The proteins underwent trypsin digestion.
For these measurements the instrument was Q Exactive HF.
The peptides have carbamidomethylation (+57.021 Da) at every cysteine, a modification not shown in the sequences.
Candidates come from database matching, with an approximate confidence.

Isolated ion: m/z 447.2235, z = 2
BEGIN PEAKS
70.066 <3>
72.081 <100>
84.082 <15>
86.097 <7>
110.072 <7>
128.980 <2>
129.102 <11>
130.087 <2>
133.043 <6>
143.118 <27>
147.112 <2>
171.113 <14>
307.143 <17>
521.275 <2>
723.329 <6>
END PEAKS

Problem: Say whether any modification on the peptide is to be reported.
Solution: No modifications to list.

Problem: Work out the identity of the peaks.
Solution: {"y1 +K": 147.112, "y2 +C": 307.143, "y4 +TI": 521.275, "y6 +SD": 723.329, "b2 +VA": 171.113, "y1-H2O": 129.102, "y1-NH3": 130.087, "a2": 143.118, "imm V": 72.081, "imm K-NH3": 84.082, "imm L/I": 86.097, "imm C(cam)": 133.043}

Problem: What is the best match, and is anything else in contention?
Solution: VASDTICK
Est. probability: 99%

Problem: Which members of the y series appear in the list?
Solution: y1, y2, y4 and y6.

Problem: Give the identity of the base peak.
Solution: You are looking at imm V at m/z 72.081, which corresponds to the immonium ion of valine.